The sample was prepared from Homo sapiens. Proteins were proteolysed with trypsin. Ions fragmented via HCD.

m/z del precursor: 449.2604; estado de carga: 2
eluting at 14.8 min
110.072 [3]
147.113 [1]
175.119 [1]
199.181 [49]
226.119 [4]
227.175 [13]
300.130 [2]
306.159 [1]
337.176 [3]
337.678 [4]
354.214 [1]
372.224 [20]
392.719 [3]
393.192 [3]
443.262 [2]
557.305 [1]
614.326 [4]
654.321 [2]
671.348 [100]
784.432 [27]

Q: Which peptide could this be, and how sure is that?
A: ILGGNAPQK
Estimated confidence: confident
Other possibilities: none found

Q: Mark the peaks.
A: 671.348 (y7); 199.181 (a2); 784.432 (y8); 372.224 (y3); 227.175 (b2); 614.326 (y6); 226.119 (int PQ); 392.719 (y8++); 443.262 (y4); 654.321 (y7-NH3); 300.130 (int GGNA); 354.214 (y3-H2O); 147.113 (y1); 557.305 (y5)

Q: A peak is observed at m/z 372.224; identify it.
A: The ion y3 accounts for m/z 372.224: the last 3 residues (PQK), charge 1+.

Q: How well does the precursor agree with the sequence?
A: The calculated value is m/z 449.2613, and the resulting error is -1.9 ppm.